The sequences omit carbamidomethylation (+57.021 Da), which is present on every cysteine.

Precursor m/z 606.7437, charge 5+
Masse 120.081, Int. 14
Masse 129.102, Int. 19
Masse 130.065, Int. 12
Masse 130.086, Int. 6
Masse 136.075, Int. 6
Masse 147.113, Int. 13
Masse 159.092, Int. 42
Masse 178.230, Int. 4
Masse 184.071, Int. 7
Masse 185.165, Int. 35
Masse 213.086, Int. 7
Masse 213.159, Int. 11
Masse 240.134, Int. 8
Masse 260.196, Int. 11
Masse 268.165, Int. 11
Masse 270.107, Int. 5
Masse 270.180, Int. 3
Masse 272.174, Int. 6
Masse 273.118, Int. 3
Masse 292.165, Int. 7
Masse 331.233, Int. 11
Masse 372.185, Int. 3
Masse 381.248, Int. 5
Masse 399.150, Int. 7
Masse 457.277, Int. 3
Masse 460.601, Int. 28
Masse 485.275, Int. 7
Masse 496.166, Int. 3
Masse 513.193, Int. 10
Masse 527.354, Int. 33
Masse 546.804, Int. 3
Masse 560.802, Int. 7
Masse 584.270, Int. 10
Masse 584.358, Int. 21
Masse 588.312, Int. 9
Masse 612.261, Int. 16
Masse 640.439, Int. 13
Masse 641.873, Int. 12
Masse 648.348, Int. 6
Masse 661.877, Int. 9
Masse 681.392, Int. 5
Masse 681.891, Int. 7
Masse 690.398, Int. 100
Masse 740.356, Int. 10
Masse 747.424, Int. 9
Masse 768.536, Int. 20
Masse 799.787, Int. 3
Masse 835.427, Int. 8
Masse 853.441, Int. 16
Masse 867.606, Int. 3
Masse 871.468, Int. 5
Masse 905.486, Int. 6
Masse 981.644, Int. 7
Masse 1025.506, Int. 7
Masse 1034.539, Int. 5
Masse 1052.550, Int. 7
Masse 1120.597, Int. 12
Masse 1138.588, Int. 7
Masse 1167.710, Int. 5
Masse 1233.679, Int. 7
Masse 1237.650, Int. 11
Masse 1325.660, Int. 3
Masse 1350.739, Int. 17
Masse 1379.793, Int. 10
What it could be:
#1 VLGSGAFGTVYKGIWIPDGENVKIPVAIK as its M+1 isotope [very strong, 99%]
PTMs: none; Molecular formula: C143H226N34O38; Calculated monoisotopic mass: 3027.6797 Da; Matched intensity: 77%; Backbone bonds with an ion: 18 of 28; Measured neutral mass: 3028.682 Da (M+1 peak); Order not shown by the fragments: V1-L2, S4-A6, G8-Y11, K12-G13, W15-I16, G19-E20, P25-V26
Assignments: 147.11: y1; 260.20: y2; 331.23: y3; 527.35: y5; 640.44: y6; 768.54: y7; 867.61: y8; 981.64: y9; 1167.71: y11; 584.36: y11^2; 641.87: y12^2; 1379.79: y13; 690.40: y13^2; 460.60: y13^3; 799.79: y22^3; 213.16: b2; 270.18: b3; 485.28: b6; 1052.55: b11; 1237.65: b13; 1350.74: b14; 129.10: y1-H2O; 130.09: y1-NH3; 681.39: y13-H2O^2; 681.89: y13-NH3^2; 871.47: b10-H2O; 1034.54: b11-H2O; 185.17: a2; 457.28: a6; 213.09: PD internal; 268.17: PVA internal; 270.11: PDG internal; 273.12: GSGA internal; 292.17: YK internal; 381.25: IPVA internal; 399.15: PDGE internal; 513.19: PDGEN internal; 612.26: PDGENV internal; 120.08: imm F; 136.08: imm Y; 159.09: imm W

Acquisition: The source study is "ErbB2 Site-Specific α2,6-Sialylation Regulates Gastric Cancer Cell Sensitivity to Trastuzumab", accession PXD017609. Species: Homo sapiens. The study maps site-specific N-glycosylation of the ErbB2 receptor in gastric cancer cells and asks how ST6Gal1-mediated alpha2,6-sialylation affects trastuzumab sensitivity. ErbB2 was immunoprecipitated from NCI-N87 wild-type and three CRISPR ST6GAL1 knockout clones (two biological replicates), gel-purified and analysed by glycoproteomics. Recorded for this sample: material: ErbB2 immunoprecipitate, gel band. Proteolysis was carried out with trypsin. Recorded with HCD fragmentation (instrument: Orbitrap Fusion).